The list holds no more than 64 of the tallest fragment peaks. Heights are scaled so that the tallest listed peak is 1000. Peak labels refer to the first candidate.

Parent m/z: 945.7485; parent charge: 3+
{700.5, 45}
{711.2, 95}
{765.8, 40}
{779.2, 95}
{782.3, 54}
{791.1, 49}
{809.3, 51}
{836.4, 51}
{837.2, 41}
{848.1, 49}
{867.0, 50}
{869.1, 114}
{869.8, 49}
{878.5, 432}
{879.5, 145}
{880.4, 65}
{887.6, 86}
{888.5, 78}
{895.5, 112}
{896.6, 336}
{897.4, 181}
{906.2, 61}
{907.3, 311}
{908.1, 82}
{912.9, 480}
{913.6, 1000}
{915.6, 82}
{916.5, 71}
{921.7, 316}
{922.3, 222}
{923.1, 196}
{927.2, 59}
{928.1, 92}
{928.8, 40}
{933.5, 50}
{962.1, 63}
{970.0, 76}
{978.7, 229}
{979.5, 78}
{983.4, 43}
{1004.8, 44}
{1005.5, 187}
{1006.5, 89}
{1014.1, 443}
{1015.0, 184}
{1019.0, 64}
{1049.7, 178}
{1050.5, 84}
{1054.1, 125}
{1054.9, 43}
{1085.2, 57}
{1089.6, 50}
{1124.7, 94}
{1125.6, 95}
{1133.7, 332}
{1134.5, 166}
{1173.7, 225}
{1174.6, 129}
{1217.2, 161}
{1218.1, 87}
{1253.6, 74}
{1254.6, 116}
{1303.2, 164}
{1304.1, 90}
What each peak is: y7 at 809.3; y9 +PV at 1005.5; y13(2+) at 765.8; y15(2+) +PQ at 878.5; y16(2+) +S[Phospho] at 962.1; y18(2+) +AL at 1054.1; y19(2+) +A at 1089.6; y21(2+) +PA at 1173.7; y22(2+) +S at 1217.2; y24(2+) +GD at 1303.2; b19(2+) at 1014.1; b8-H2O at 711.2; b9-H2O at 782.3; b10-H2O at 895.5; b17-H3PO4(2+) at 867.0; b18-H3PO4(2+) at 915.6; y9+i at 1006.5
Candidates, best first:
1. TEGDSPAAALS[Phospho]PQMHQEPVQQDFSGK (0.60)
2. TEGDS[Phospho]PAAALSPQMHQEPVQQDFSGK (0.35)
Too few site-determining ions to place the modification firmly.

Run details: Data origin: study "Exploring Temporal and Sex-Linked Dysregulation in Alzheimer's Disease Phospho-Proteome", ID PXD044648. This sample is of Mus musculus origin. Recorded for this sample: material: hippocampus; time: 9 months of age; extract: TiO2-enriched phosphopeptides. Enzyme used for proteolysis: trypsin. Instrument: LTQ Orbitrap Elite, CID. Fragment m/z values are accurate only to about 0.5.